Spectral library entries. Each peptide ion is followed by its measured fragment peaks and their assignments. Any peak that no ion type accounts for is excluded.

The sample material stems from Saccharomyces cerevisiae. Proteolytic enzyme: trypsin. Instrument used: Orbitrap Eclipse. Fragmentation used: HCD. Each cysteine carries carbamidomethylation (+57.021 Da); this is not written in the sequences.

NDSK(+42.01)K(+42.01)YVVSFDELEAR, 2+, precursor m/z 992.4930
picco 175.119 int. 112 y1,
picco 230.078 int. 120 b2,
picco 240.134 int. 58 internal-SK(+42.01)-H2O,
picco 246.156 int. 160 y2,
picco 258.145 int. 72 internal-SK(+42.01),
picco 299.099 int. 61 b3-H2O,
picco 306.182 int. 47 internal-K(+42.01)Y-CO,
picco 317.109 int. 58 b3,
picco 334.177 int. 58 internal-K(+42.01)Y,
picco 341.218 int. 96 internal-K(+42.01)K(+42.01),
picco 373.172 int. 32 internal-DSK(+42.01),
picco 375.200 int. 39 y3,
picco 410.240 int. 37 internal-SK(+42.01)K(+42.01)-H2O,
picco 428.251 int. 115 internal-SK(+42.01)K(+42.01),
picco 433.244 int. 43 internal-K(+42.01)YV,
picco 469.205 int. 206 b4-H2O,
picco 487.216 int. 118 b4,
picco 488.283 int. 78 y4,
picco 504.282 int. 34 internal-K(+42.01)K(+42.01)Y,
picco 543.277 int. 33 internal-DSK(+42.01)K(+42.01),
picco 591.312 int. 39 internal-SK(+42.01)K(+42.01)Y,
picco 617.326 int. 239 y5,
picco 639.308 int. 44 b5-H2O,
picco 640.293 int. 44 b5-NH3,
picco 657.321 int. 133 b5,
picco 732.353 int. 88 y6,
picco 802.373 int. 41 b6-H2O,
picco 803.363 int. 43 b6-NH3,
picco 820.387 int. 49 b6,
picco 879.422 int. 165 y7,
picco 902.428 int. 38 b7-NH3,
picco 919.453 int. 42 b7,
picco 966.454 int. 720 y8,
picco 1065.522 int. 834 y9,
picco 1164.591 int. 657 y10,
picco 1309.641 int. 39 y11-H2O,
picco 1327.656 int. 999 y11,
picco 1497.764 int. 511 y12,
picco 1667.874 int. 46 y13
Estimated confidence: very likely

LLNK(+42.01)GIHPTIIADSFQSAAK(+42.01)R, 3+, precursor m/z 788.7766
picco 175.120 int. 220 y1,
picco 199.181 int. 822 a2,
picco 227.176 int. 626 b2,
picco 285.157 int. 92 internal-NK(+42.01),
picco 308.173 int. 65 internal-GIH,
picco 341.220 int. 75 b3,
picco 342.694 int. 88 y6-H2O++,
picco 345.225 int. 64 y2,
picco 416.263 int. 190 y3,
picco 455.262 int. 61 internal-LNK(+42.01)G,
picco 487.300 int. 291 y4,
picco 499.794 int. 69 b9-H2O++,
picco 508.799 int. 129 b9++,
picco 511.326 int. 65 b4,
picco 556.334 int. 65 b10-H2O++,
picco 556.835 int. 72 b10-H2O++ M+1,
picco 565.341 int. 101 b10++,
picco 574.333 int. 999 y5,
picco 684.380 int. 80 y6-H2O,
picco 685.366 int. 176 y6-NH3,
picco 702.391 int. 702 y6,
picco 790.495 int. 54 a7,
picco 818.490 int. 176 b7,
picco 833.441 int. 69 y15-H2O++,
picco 842.446 int. 81 y15++,
picco 849.459 int. 315 y7,
picco 918.499 int. 73 y17-H2O++,
picco 927.499 int. 73 y17++,
picco 936.492 int. 363 y8,
picco 1012.558 int. 105 y18++,
picco 1016.590 int. 181 b9,
picco 1051.519 int. 420 y9,
picco 1061.067 int. 119 y19-NH3++,
picco 1069.573 int. 343 y19++,
picco 1122.556 int. 488 y10,
picco 1129.675 int. 263 b10,
picco 1235.642 int. 188 y11,
picco 1242.760 int. 150 b11,
picco 1313.800 int. 81 b12,
picco 1428.826 int. 89 b13,
picco 1497.847 int. 76 b14-H2O,
picco 1515.857 int. 91 b14,
picco 1546.827 int. 286 y14
Estimated confidence: very likely

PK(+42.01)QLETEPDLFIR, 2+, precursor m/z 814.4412
picco 175.119 int. 188 y1,
picco 240.171 int. 365 a2,
picco 268.166 int. 999 b2,
picco 288.204 int. 51 y2,
picco 299.172 int. 216 internal-K(+42.01)Q,
picco 368.230 int. 82 a3,
picco 396.225 int. 721 b3,
picco 412.256 int. 78 internal-K(+42.01)QL,
picco 435.273 int. 92 y3,
picco 481.314 int. 56 a4,
picco 509.310 int. 200 b4,
picco 548.357 int. 404 y4,
picco 610.357 int. 38 a5,
picco 638.352 int. 133 b5,
picco 721.390 int. 43 b6-H2O,
picco 739.401 int. 44 b6,
picco 743.408 int. 48 y6-NH3,
picco 760.437 int. 625 y6,
picco 805.436 int. 68 precursor-H2O++,
picco 805.931 int. 121 precursor-NH3++,
picco 868.443 int. 62 b7,
picco 889.479 int. 225 y7,
picco 990.527 int. 637 y8,
picco 1101.556 int. 101 y9-H2O,
picco 1119.570 int. 683 y9,
picco 1232.655 int. 737 y10,
picco 1342.702 int. 138 y11-H2O,
picco 1343.693 int. 337 y11-NH3,
picco 1360.713 int. 817 y11,
picco 1530.821 int. 80 y12
Estimated confidence: near certain

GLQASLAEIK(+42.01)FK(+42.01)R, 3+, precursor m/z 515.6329
picco 143.118 int. 480 a2,
picco 171.113 int. 114 b2,
picco 173.129 int. 79 internal-SL-CO,
picco 175.119 int. 211 y1,
picco 200.103 int. 82 internal-QA,
picco 201.087 int. 64 internal-AE,
picco 201.124 int. 52 internal-SL,
picco 242.150 int. 36 internal-LQ,
picco 246.650 int. 63 y3++,
picco 254.150 int. 102 internal-ASL-H2O,
picco 272.161 int. 62 internal-ASL,
picco 284.198 int. 58 internal-IK(+42.01),
picco 299.172 int. 121 b3,
picco 314.172 int. 40 internal-LAE,
picco 318.182 int. 38 internal-K(+42.01)F,
picco 328.199 int. 46 y2-NH3,
picco 331.704 int. 161 y4++,
picco 343.198 int. 35 internal-ASLA,
picco 345.225 int. 211 y2,
picco 370.209 int. 58 b4,
picco 388.245 int. 96 y5++,
picco 401.203 int. 42 internal-SLAE,
picco 440.215 int. 35 b5-NH3,
picco 475.267 int. 42 y3-NH3,
picco 492.294 int. 998 y3,
picco 552.315 int. 68 b6-H2O,
picco 623.352 int. 46 b7-H2O,
picco 641.362 int. 35 b7,
picco 645.373 int. 39 y4-NH3,
picco 662.399 int. 999 y4,
picco 678.885 int. 71 y11-H2O++,
picco 679.387 int. 79 y11-H2O++ M+1,
picco 752.394 int. 57 b8-H2O,
picco 770.405 int. 55 b8,
picco 775.483 int. 481 y5,
picco 886.515 int. 80 y6-H2O,
picco 904.525 int. 352 y6,
picco 957.551 int. 53 y7-H2O,
picco 975.562 int. 360 y7,
picco 1088.646 int. 49 y8,
picco 1175.679 int. 97 y9
Estimated confidence: very likely